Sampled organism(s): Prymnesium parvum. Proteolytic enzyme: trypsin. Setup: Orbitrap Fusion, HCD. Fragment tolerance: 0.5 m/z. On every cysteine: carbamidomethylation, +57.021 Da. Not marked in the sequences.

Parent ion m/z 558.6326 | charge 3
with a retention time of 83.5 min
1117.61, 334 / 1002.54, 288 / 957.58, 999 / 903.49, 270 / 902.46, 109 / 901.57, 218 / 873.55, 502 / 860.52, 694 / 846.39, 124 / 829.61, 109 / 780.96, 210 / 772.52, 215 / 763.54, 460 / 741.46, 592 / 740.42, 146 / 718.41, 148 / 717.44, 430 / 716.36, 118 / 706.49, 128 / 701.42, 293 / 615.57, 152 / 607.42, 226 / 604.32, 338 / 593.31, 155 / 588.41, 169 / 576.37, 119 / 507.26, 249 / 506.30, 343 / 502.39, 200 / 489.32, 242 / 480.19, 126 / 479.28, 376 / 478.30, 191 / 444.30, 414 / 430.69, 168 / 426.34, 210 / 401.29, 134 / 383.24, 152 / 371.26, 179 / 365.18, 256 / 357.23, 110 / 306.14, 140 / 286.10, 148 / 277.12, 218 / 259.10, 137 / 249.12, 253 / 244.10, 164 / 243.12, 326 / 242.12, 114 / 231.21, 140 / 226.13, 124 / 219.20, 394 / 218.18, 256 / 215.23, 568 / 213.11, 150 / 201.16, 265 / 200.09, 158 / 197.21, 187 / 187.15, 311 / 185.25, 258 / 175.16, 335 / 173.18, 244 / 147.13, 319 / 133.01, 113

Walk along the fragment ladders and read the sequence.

Converting the precursor at m/z 558.6326 (3+) to neutral mass gives 1672.876 Da.

From the C-terminus, the y series, with water plus one proton (19.018) as its origin:
y1 147.13: +128.11 = K/Q
y2 218.18: +71.05 = A
y3 365.18: +147.00 = F
y4 478.30: +113.12 = L/I
y5 607.42: +129.12 = E
y6 706.49: +99.07 = V
y7 763.54: +57.05 = G
y8 860.52: +96.98 = P
y9 957.58: +97.06 = P
y10 1117.61: +160.03 = C(+57.02)
Going from the last y ion to the whole peptide (MH+): 556.27 = an unassigned stretch

b series, N-terminal end first, starting from the mass of a proton (1.007):
b2 201.16: +200.15 = a gap that may be A + E, or L/I + S, or T + V (this step gives no order)
b4 444.30: +243.14 = a gap that may be D + K/Q, or E + N, or G + W, or R + S (this step gives no order)
b6 717.44: +273.14 = a gap that may be C(+57.02) + L/I, or S + W (this step gives no order)

From b 444.30, y 1117.61 and the neutral mass: 112.98 = L/I

Sequence with mass gaps: (200.15 Da)(243.14 Da)LCPPGVELFA(K/Q). I and L are not distinguished.

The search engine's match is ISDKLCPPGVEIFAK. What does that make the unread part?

- IS: calculated 200.116, observed 200.15
- DK: calculated 243.122, observed 243.14
Calculated mass 1672.886 Da; observed 1672.876 Da.

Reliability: confident
Interpreted peaks: 147.13 y1, 218.18 y2, 365.18 y3, 478.30 y4, 607.42 y5, 706.49 y6, 763.54 y7, 860.52 y8, 430.69 y8(2+), 957.58 y9, 479.28 y9(2+), 1117.61 y10, 780.96 y14(2+), 201.16 b2, 444.30 b4, 717.44 b6, 426.34 b4-18, 173.18 a2, 718.41 b6+i